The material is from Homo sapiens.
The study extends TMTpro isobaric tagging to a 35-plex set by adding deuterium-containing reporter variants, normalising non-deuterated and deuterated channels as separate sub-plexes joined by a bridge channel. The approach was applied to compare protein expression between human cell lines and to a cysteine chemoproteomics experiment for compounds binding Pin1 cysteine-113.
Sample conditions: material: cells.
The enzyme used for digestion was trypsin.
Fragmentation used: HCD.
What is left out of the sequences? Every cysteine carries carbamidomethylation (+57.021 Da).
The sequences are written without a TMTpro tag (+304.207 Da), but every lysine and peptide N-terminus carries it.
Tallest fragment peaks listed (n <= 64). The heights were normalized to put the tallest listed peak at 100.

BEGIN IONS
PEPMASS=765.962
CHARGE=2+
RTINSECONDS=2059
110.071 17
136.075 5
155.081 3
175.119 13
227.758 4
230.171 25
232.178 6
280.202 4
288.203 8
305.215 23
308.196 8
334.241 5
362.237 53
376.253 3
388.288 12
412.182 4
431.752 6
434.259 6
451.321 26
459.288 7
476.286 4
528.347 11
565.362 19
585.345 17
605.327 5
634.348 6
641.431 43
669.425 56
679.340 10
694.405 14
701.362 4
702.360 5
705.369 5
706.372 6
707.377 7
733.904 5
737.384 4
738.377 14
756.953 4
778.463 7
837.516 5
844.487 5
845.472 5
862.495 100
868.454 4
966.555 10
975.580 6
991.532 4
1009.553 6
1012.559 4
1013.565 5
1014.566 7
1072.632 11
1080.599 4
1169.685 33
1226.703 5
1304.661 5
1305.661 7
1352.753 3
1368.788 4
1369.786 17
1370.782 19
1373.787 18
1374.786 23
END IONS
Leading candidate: GPPLPAENK 99%
Molecular formula: C57[13C]14H117N13[15N]4O19; Monoisotopic mass: 1529.9063 Da; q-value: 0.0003; Protein match: Centrosomal protein of 41 kDa (CEP41, Q9BYV8); Taxon: Homo sapiens
Annotation:
451.321  y1
565.362  y2
694.405  y3
862.495  y5
431.752  y5²⁺
975.580  y6
1072.632  y7
1169.685  y8
585.345  y8²⁺
362.237  b1
459.288  b2
669.425  b4
837.516  b6
966.555  b7
1080.599  b8
844.487  y5-H2O
845.472  y5-NH3
334.241  a1
528.347  a3
641.431  a4
756.953  precursor-H2O²⁺
308.196  int(PPL)
412.182  int(PAEN)
476.286  int(PPLPA)
605.327  int(PPLPAE)
305.215  intact tag